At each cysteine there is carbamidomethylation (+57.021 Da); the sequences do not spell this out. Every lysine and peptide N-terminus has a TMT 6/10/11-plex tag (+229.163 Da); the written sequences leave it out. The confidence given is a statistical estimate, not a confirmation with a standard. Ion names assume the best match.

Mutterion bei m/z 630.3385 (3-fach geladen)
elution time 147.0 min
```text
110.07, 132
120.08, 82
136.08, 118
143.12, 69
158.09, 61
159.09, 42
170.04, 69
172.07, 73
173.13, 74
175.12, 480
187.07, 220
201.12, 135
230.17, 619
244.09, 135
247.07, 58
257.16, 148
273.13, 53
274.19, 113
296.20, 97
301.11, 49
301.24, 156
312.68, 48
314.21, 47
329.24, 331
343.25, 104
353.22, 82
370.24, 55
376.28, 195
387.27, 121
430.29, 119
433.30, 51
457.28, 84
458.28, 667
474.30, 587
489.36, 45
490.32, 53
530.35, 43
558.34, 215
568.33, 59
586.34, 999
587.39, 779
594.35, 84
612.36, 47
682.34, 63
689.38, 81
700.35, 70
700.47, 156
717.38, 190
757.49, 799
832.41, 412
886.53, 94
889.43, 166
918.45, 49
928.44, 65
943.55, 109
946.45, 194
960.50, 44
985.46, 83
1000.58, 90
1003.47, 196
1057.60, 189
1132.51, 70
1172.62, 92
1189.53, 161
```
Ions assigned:
y1: 175.12
y2: 274.19
y3: 387.27
y4: 474.30
y5: 587.39
y6: 700.47
y7: 757.49
y8: 886.53
y9: 943.55
y10: 1000.58
y11: 1057.60
y12: 1172.62
b1: 329.24
b2: 458.28
b3: 586.34
b4: 717.38
b5: 832.41
b6: 889.43
b7: 946.45
b8: 1003.47
b9: 1132.51
b10: 1189.53
y1-17: 158.09
y2-17: 257.16
y3-17: 370.24
y4-17: 457.28
b3-18: 568.33
b4-17: 700.35
b7-18: 928.44
b8-18: 985.46
a1: 301.24
a2: 430.29
a3: 558.34
a4: 689.38
a7: 918.45
internal-GGG: 172.07
internal-LS-28: 173.13
internal-GE: 187.07
internal-LS: 201.12
internal-GGE: 244.09
internal-MD: 247.07
internal-LLS-18: 296.20
internal-GGGE: 301.11
internal-LLS: 314.21
intact tag: 230.17
Proposed sequence: VEQMDGGGEGLLSLVR, 99%
Theoretical neutral mass: 1887.9927 Da
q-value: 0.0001
Precursor neutral mass: 1887.994 Da
Order not fixed by the main ion series: none

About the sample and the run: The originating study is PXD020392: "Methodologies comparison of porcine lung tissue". Material from Sus scrofa domesticus was analysed. Sample conditions: material: lung tissue; tmt mix: control and hydrogen sulfide inhalation lung samples; fraction: fraction 4. The sample was digested using trypsin. These are HCD spectra acquired on Orbitrap Fusion Lumos.